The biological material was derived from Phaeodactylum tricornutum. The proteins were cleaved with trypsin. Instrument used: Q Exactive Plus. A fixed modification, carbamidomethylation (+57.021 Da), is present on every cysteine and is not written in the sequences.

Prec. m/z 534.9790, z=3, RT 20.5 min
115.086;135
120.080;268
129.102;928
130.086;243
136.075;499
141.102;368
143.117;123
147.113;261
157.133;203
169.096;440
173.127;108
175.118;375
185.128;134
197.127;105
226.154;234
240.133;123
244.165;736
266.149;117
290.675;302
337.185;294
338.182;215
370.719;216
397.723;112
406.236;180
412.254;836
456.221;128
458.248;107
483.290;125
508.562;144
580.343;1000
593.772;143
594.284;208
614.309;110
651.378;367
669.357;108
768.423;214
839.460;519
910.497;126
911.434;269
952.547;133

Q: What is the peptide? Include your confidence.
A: KPKEDVAALAPAPAPK 99%

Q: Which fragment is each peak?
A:
y1-H2O	129.102
y1-NH3	130.086
internal AP-CO	141.102
y1	147.113
internal AL-CO	157.133
internal AP	169.096
internal AL	185.128
b2	226.154
internal APA	240.133
y2	244.165
internal PAP	266.149
y6²⁺	290.675
internal APAP	337.185
y4	412.254
b4	483.290
y6	580.343
y7	651.378
b7	768.423
b8	839.460
b9	952.547